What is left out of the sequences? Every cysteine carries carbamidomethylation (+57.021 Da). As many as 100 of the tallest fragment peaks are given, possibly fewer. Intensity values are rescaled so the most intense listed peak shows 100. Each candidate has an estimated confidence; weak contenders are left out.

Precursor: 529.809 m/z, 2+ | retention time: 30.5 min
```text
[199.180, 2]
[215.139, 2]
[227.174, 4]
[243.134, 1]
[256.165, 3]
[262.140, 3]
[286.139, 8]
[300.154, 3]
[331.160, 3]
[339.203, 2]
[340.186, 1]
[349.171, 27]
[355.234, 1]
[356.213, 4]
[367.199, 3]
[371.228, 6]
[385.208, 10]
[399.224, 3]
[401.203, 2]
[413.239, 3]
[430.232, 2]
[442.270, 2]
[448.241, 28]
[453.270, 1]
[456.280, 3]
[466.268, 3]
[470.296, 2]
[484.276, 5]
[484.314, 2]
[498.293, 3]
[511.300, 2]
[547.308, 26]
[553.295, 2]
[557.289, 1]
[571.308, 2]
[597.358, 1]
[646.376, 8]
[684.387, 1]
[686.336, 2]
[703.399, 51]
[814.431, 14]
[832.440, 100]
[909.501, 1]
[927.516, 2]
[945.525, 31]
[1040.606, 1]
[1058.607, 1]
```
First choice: ILEGVVVSDK
Confidence: confident, 99%
Alternative assignments: nothing close
Elemental formula: C47H83N11O16
Matched intensity: 88%
Source protein: Small ribosomal subunit protein uS17 (rpsQ, B8H4E3)
Position in protein: 5-14
Residues the ladder does not order: D9-K10
Explained peaks: 262.14 y(2) | 349.17 y(3) | 448.24 y(4) | 547.31 y(5) | 646.38 y(6) | 703.40 y(7) | 832.44 y(8) | 945.53 y(9) | 227.17 b(2) | 356.21 b(3) | 413.24 b(4) | 331.16 y(3)-H2O | 430.23 y(4)-H2O | 814.43 y(8)-H2O | 927.52 y(9)-H2O | 199.18 a(2) | 1058.61 precursor | 215.14 int(LE-CO) | 243.13 int(LE) | 256.17 int(GVV) | 286.14 int(EGV) | 300.15 int(LEG) | 355.23 int(GVVV) | 385.21 int(EGVV) | 399.22 int(LEGV) | 401.20 int(VVSD)

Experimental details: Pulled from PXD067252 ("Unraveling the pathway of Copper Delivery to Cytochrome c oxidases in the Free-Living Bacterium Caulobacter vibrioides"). Source species: Caulobacter vibrioides NA1000. Proteins were digested with trypsin. The data come from timsTOF Pro.